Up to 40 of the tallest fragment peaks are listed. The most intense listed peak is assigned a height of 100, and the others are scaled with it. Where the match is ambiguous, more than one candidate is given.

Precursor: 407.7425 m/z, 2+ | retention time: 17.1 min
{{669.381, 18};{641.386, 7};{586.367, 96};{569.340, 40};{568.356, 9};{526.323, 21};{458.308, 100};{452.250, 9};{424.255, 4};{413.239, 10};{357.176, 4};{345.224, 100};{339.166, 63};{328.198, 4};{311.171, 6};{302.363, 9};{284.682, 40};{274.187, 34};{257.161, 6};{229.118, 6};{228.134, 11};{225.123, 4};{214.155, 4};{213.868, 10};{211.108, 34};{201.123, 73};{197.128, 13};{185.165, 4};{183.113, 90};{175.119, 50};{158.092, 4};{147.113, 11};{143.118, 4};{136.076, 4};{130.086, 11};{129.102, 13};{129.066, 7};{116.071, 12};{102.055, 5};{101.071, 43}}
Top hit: EVQLAVR - 0.99
Modifications: none
Molecular formula: C35H63N11O11
Monoisotopic mass: 813.4709 Da
Mass error: -0.5 ppm
Share of listed intensity explained: 69%
Backbone bonds with an ion: 5 of 6
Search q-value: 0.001
Measured neutral mass: 813.470 Da
Assignments:
458.308  y4
345.224  y3
586.367  y5
201.123  a2
339.166  b3-H2O
175.119  y1
101.071  immonium Q
569.340  y5-NH3
274.187  y2
211.108  b2-H2O
228.134  VQ internal
452.250  b4-H2O
229.118  b2
257.161  y2-NH3
102.055  a1
158.092  y1-NH3
328.198  y3-NH3
357.176  b3

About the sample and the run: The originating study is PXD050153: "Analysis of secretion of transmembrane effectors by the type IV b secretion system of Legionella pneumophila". Sample source (organism): Legionella pneumophila. The protein sample was treated with trypsin for digestion. Note that the data were acquired on Q Exactive with HCD fragmentation.